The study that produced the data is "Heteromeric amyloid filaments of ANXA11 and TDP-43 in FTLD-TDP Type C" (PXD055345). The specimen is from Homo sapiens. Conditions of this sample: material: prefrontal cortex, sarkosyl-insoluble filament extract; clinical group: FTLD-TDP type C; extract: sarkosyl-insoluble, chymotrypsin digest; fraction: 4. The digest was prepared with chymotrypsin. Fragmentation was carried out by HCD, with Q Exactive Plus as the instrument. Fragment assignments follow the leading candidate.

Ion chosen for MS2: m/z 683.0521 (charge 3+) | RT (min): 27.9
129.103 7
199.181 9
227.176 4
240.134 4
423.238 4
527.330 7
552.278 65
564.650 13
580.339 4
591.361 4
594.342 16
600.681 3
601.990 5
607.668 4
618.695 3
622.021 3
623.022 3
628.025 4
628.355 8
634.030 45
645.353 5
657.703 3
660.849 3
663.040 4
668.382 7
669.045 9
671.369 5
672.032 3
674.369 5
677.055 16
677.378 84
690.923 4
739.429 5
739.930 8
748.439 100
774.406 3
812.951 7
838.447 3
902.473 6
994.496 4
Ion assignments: 199.181 (a2), 227.176 (b2), 423.238 (y3), 527.330 (b9^2+), 552.278 (y4), 564.650 (y14^3+), 591.361 (b10^2+), 645.353 (y16^3+), 660.849 (y11^2+), 677.055 (precursor-18^3+), 677.378 (precursor-17^3+), 690.923 (b12^2+), 739.429 (b13-18^2+), 739.930 (b13-17^2+), 748.439 (b13^2+), 812.951 (b14^2+), 902.473 (y15-17^2+), 994.496 (y8)
Plausible peptides:
1) LLEKSRAVRQAKDERTF - fairly confident
PTMs: none; Chemical formula: C88H151N29O27; Calculated monoisotopic mass: 2046.1334 Da; Error: +0.5 ppm; Protein match: Myosin-10 (MYH10, P35580); Taxon: Homo sapiens; Neutral mass: 2046.134 Da